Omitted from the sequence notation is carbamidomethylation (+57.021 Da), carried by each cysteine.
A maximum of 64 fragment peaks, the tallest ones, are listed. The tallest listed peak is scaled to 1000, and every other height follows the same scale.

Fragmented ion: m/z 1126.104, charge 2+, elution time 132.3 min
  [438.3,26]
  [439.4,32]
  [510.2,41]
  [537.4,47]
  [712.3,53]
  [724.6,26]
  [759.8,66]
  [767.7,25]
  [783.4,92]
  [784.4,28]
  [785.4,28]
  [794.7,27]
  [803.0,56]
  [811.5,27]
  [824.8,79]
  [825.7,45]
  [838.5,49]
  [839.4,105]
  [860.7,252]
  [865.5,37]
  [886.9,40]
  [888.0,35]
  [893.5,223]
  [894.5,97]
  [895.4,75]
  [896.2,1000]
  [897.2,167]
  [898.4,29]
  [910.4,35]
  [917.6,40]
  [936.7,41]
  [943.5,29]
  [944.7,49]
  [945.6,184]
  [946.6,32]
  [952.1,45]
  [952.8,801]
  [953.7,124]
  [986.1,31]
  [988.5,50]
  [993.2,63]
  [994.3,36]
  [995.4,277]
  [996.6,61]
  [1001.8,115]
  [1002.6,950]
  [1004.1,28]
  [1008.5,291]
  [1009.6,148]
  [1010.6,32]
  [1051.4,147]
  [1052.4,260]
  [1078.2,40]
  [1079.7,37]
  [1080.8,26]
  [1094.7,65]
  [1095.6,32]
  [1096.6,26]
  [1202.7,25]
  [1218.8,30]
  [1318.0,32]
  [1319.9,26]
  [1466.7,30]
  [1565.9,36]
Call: DPCVVPRAIPIVEAMAALVVM 98%
Monoisotopic mass: 2250.1938 Da; Matched intensity: 40%; Backbone bonds with an ion: 6 of 20; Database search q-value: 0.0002; Residues whose order the peaks leave open: D1-I9, P10-I11, V12-A16
Peak annotations: y15-H2O²⁺ (783.4) | b16²⁺ (860.7) | b17²⁺ (896.2) | b18²⁺ (952.8) | b9 (1008.5) | b9 isotope (1009.6) | b20²⁺ (1051.4) | b11 (1218.8) | y15-H2O (1565.9)

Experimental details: Sample: Schizosaccharomyces pombe OY26. Sample details: strain: oy26; material: whole cell lysate; extract: in-gel digest with AspN. The digest was prepared with Asp-N. Tandem mass spectra were obtained on LTQ Orbitrap Elite by means of CID fragmentation. The fragment scans are low resolution (about ±0.5 m/z).